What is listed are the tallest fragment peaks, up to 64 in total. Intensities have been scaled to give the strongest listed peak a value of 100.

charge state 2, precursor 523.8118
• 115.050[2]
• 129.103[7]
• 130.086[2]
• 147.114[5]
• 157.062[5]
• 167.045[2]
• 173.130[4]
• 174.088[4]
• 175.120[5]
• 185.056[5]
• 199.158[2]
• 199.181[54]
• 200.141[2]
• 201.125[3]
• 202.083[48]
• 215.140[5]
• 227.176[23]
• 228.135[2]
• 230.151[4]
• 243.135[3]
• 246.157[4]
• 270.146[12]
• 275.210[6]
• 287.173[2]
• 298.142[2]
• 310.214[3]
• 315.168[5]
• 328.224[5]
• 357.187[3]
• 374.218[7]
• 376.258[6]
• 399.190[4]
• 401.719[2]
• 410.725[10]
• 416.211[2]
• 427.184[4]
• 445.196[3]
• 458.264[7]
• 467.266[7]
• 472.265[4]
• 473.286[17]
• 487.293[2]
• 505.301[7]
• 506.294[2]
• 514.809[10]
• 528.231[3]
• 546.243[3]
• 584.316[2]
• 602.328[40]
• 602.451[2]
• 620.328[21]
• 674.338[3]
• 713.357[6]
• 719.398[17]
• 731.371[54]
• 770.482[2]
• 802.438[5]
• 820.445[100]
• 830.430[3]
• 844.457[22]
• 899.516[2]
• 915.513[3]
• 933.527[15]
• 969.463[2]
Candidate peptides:
#1 LLTVDETKK 0.99
Chemical formula: C46H83N11O16
Mass error: +6.8 ppm
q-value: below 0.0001
Observed mass: 1045.609 Da
Order taken from the database: none
Explained peaks:
129.10 y1-H2O
130.09 y1-NH3
147.11 y1
173.13 TV-CO internal
199.18 a2
201.13 TV internal
215.14 LT internal
227.18 b2
230.15 TK internal
275.21 y2
310.21 b3-H2O
328.22 b3
376.26 y3
401.72 y7-H2O++
410.73 y7++
445.20 TVDE internal
458.26 y8-H2O++
467.27 y8++
487.29 y4-H2O
505.30 y4
514.81 p-H2O++
620.33 y5
719.40 y6
802.44 y7-H2O
820.45 y7
915.51 y8-H2O
933.53 y8
Probable co-eluting peptide: SNIEEVQAR/2 at m/z 523.27, with y1 175.12, b2 202.08, y2 246.16, b3 315.17, y3 374.22, y4 473.29, y5 602.33, y6 731.37, y7 844.46

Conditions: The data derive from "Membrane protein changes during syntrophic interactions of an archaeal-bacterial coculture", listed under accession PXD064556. Species in the dataset: Nitratidesulfovibrio vulgaris str. Hildenborough and Methanococcus maripaludis S2. Experimental condition: material: whole cells; medium: CCMA medium, anaerobic, 37 °C; time: stationary phase. Digested with trypsin. The measurements used Orbitrap Exploris 480 as the mass spectrometer and HCD for fragmentation.